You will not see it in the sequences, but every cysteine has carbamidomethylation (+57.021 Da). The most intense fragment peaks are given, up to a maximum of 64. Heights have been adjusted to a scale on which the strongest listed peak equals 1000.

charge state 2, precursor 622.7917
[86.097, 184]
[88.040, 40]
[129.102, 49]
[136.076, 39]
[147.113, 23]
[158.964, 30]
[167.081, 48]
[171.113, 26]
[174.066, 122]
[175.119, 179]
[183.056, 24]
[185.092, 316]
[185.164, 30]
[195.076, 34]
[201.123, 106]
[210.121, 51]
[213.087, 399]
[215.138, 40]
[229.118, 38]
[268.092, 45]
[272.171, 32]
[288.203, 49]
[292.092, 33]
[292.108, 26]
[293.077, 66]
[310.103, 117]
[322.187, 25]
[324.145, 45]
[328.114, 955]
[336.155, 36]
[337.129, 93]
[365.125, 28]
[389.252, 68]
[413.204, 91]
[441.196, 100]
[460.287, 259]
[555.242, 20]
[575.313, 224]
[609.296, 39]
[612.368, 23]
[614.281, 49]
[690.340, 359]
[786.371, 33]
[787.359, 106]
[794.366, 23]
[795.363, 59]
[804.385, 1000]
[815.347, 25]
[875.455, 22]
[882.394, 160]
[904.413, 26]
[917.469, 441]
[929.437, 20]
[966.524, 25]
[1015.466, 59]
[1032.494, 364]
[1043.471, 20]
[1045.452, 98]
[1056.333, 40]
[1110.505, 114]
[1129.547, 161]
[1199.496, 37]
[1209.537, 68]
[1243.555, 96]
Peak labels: 175.12: y1; 288.20: y2; 389.25: y3; 460.29: y4; 575.31: y5; 690.34: y6; 804.39: y7; 917.47: y8; 1032.49: y9; 1129.55: y10; 213.09: b2; 328.11: b3; 441.20: b4; 555.24: b5; 786.37: y7-H2O; 787.36: y7-NH3; 1015.47: y9-NH3; 195.08: b2-H2O; 310.10: b3-H2O; 88.04: a1; 185.09: a2; 413.20: a4; 614.28: p-NH3++; 201.12: int DL-CO; 215.14: int TI; 229.12: int DL; 86.10: imm(L/I)
Call: DPDLNDDATIR (0.99)
PTMs: none | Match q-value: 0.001 | From protein: Putative Surface associated S-layer protein (NCAV_0187, A0A2K5AP30) | Residues: 457-467 | Species: Candidatus Nitrosocaldus | Observed mass: 1243.569 Da

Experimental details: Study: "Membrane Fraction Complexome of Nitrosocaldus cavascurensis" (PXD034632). The specimen is from Candidatus Nitrosocaldus cavascurensis. Sample details: material: cell membrane fraction; medium: freshwater medium with 1 mM ammonium chloride and 1 mM pyruvate; setting: bioreactor batch culture at 68 °C, pH 7.0; extract: n-dodecyl-beta-D-maltoside solubilized membrane proteins, blue-native PAGE gel bands. Enzyme used for proteolysis: trypsin. Spectra from Q Exactive HF. Fragment m/z values are singly charged equivalents where a charge could be assigned, and as recorded otherwise.